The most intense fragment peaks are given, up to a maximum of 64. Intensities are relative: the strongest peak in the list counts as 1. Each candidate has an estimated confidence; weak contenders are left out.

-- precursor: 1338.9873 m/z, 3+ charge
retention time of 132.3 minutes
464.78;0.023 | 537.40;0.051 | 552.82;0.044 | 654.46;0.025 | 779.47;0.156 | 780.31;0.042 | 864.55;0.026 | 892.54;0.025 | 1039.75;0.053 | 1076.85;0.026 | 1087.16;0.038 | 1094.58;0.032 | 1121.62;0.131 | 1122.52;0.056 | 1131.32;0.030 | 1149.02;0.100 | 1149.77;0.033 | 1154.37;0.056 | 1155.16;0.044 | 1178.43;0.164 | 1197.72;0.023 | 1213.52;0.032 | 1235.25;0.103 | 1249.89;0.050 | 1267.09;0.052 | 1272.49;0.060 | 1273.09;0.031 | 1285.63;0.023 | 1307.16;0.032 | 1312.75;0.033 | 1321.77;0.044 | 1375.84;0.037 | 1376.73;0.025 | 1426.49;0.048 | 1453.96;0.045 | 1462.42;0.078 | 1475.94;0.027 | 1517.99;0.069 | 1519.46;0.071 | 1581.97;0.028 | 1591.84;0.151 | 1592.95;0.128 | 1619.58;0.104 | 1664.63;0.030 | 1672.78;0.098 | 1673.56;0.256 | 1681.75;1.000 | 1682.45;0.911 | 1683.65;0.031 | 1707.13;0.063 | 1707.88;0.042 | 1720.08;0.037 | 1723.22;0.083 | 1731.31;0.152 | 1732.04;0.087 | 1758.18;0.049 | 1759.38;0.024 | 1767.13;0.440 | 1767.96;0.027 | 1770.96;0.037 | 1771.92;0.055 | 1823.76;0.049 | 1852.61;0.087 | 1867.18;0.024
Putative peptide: SLLGIAVPTQIATHDSDFAKNEDGSYYLNDSEFQLR
Reliability: high, 90%
PTMs: none; Chemical formula: C177H268N46O61; Mass error: +2.9 ppm; Explained intensity: 36%; Cleavages seen: 11 of 35; Measured neutral mass: 4013.940 Da; Stretches of unproven order: S1-V7, P8-A12, S16-D17, K20-D23, G24-Y27, L28-D30, S31-R36
Fragment annotation:
464.78;0.023 <?> | 537.40;0.051 <b6-H2O> | 552.82;0.044 <?> | 654.46;0.025 <b7> | 779.47;0.156 <y6> | 780.31;0.042 <y6 13C> | 864.55;0.026 <?> | 892.54;0.025 <?> | 1039.75;0.053 <y17 2+> | 1076.85;0.026 <?> | 1087.16;0.038 <?> | 1094.58;0.032 <?> | 1121.62;0.131 <y9> | 1122.52;0.056 <y9 13C> | 1131.32;0.030 <?> | 1149.02;0.100 <y19 2+> | 1149.77;0.033 <?> | 1154.37;0.056 <?> | 1155.16;0.044 <?> | 1178.43;0.164 <?> | 1197.72;0.023 <?> | 1213.52;0.032 <?> | 1235.25;0.103 <?> | 1249.89;0.050 <y21 2+> | 1267.09;0.052 <?> | 1272.49;0.060 <?> | 1273.09;0.031 <?> | 1285.63;0.023 <?> | 1307.16;0.032 <y22 2+> | 1312.75;0.033 <?> | 1321.77;0.044 <?> | 1375.84;0.037 <y23 2+> | 1376.73;0.025 <?> | 1426.49;0.048 <y24 2+> | 1453.96;0.045 <?> | 1462.42;0.078 <?> | 1475.94;0.027 <?> | 1517.99;0.069 <b15> | 1519.46;0.071 <?> | 1581.97;0.028 <?> | 1591.84;0.151 <y13> | 1592.95;0.128 <y13 13C> | 1619.58;0.104 <?> | 1664.63;0.030 <?> | 1672.78;0.098 <?> | 1673.56;0.256 <?> | 1681.75;1.000 <y29 2+> | 1682.45;0.911 <?> | 1683.65;0.031 <?> | 1707.13;0.063 <?> | 1707.88;0.042 <?> | 1720.08;0.037 <b17> | 1723.22;0.083 <?> | 1731.31;0.152 <?> | 1732.04;0.087 <?> | 1758.18;0.049 <?> | 1759.38;0.024 <?> | 1767.13;0.440 <?> | 1767.96;0.027 <?> | 1770.96;0.037 <?> | 1771.92;0.055 <?> | 1823.76;0.049 <?> | 1852.61;0.087 <?> | 1867.18;0.024 <b18>

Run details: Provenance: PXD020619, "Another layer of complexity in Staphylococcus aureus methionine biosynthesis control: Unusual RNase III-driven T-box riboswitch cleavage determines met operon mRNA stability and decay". Sample species: Staphylococcus aureus subsp. aureus str. Newman. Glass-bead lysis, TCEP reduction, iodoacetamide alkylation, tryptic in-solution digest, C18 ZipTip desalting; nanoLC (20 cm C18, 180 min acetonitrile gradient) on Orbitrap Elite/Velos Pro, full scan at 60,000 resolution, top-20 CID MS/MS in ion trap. Digested with trypsin. Acquired with CID fragmentation. The fragment scans are low resolution (about ±0.5 m/z).